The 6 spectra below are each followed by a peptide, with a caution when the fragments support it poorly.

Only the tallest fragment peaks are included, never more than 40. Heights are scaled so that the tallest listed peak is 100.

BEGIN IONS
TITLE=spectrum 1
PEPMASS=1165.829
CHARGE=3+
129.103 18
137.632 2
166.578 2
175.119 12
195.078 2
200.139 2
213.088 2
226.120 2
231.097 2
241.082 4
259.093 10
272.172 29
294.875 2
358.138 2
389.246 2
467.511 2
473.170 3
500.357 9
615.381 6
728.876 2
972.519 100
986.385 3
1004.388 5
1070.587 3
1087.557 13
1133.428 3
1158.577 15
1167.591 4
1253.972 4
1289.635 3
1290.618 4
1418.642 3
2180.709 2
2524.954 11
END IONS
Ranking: {"EEADGNKMEEEEGAKGEDEEMADPMEDVIIR": "90%"}
Peak assignments: y1 175.119, y4 500.357, y5 615.381, y8 972.519, y9 1087.557, y10 1158.577, y11 1289.635, y12 1418.642, b2 259.093, b9 1004.388, b10 1133.428, b2-H2O 241.082, b9-H2O 986.385, b23-NH3(2+) 1253.972, a2 231.097, internal-AK 200.139, internal-DP 213.088, internal-ADGN 358.138, internal-DPME 473.170

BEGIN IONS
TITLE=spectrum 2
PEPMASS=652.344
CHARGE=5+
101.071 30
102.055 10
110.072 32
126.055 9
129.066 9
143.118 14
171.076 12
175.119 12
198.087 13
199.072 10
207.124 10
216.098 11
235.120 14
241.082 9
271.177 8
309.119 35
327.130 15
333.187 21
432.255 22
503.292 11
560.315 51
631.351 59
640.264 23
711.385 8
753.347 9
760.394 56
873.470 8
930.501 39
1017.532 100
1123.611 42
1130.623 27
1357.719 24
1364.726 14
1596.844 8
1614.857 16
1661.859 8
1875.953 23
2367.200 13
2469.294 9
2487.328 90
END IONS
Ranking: {"QSQEGAGLPSHHGRPAGLLPHLSGLEAGAVSAR": "90%"}
Peak assignments: y1 175.119, y3 333.187, y4 432.255, y5 503.292, y6 560.315, y7 631.351, y8 760.394, y9 873.470, y10 930.501, y11 1017.532, y12 1130.623, y14 1364.726, y25 2487.328, b2 216.098, b2-H2O 198.087, b2-NH3 199.072, b3-NH3 327.130, b7-H2O 640.264, b8-H2O 753.347, b19-H2O 1875.953, b24-H2O 2367.200, a1 101.071, internal-GA 129.066, internal-PH-CO 207.124, internal-PH 235.120, immonium E 102.055, immonium H 110.072

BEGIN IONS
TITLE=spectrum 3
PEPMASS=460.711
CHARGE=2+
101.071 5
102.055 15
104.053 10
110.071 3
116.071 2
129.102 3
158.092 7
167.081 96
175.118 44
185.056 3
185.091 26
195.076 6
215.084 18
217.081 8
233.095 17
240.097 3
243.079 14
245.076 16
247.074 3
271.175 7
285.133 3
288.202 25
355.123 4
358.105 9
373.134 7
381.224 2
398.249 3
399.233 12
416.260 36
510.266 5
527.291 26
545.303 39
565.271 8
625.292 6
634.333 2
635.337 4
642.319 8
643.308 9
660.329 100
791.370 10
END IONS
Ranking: {"EMDEQIR": "98%"}
Peak assignments: y1 175.118, y2 288.202, y3 416.260, y4 545.303, y5 660.329, y6 791.370, y1-NH3 158.092, y2-NH3 271.175, y3-H2O 398.249, y3-NH3 399.233, y4-H2O 527.291, y5-H2O 642.319, y5-NH3 643.308, b2-H2O 243.079, b3-H2O 358.105, a1 102.055, a2 233.095, internal-DE-CO 217.081, internal-DE 245.076, internal-MD 247.074, internal-DEQ-H2O 355.123, internal-DEQ 373.134, immonium Q 101.071, immonium M 104.053

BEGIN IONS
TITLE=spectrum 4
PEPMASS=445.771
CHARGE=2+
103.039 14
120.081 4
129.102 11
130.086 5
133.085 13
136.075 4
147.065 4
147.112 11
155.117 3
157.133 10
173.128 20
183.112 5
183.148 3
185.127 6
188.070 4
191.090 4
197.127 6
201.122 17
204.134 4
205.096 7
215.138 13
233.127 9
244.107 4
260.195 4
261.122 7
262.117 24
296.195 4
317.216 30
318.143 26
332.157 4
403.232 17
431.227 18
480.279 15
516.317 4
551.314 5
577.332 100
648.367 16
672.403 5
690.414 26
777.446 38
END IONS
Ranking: {"LSLPYGLK": "98%"}
Peak assignments: y1 147.112, y2 260.195, y3 317.216, y4 480.279, y5 577.332, y6 690.414, y7 777.446, b2 201.122, y1-H2O 129.102, y1-NH3 130.086, b2-H2O 183.112, b3-H2O 296.195, a2 173.128, internal-PY-CO 233.127, internal-PY 261.122, internal-PYG 318.143, internal-LPYG 431.227, immonium Y 136.075

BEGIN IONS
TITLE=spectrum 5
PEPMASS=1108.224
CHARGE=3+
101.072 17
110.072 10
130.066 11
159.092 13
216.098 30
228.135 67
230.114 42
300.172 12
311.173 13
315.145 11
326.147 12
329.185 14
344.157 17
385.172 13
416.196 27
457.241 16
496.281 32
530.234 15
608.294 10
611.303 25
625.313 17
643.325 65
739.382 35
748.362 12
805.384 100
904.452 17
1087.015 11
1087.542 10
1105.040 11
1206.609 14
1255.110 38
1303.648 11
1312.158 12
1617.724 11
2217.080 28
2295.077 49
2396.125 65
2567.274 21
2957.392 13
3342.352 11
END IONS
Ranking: unknown

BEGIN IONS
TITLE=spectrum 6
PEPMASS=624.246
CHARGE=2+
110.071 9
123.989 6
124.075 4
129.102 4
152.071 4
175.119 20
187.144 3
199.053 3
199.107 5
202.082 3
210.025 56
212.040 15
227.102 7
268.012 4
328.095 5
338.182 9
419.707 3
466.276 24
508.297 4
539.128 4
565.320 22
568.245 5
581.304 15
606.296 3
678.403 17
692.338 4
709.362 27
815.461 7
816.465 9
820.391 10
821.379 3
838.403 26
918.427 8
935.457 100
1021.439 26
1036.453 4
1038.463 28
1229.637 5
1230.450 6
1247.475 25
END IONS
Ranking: no peptide assigned

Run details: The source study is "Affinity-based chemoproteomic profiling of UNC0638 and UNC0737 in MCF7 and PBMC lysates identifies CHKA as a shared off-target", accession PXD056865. Derived from Homo sapiens. Affinity-based chemoproteomics was used to find protein targets of the G9a/GLP inhibitor UNC0638 and its inactive control UNC0737. A biotinylated UNC0638 analogue on streptavidin beads enriched binders from MCF7 or PBMC lysates pre-incubated with DMSO, UNC0638 or UNC0737 as competitors. Digestion was done with trypsin. MS instrument: Q Exactive. The software merged each recognised isotope cluster into one peak at charge 1.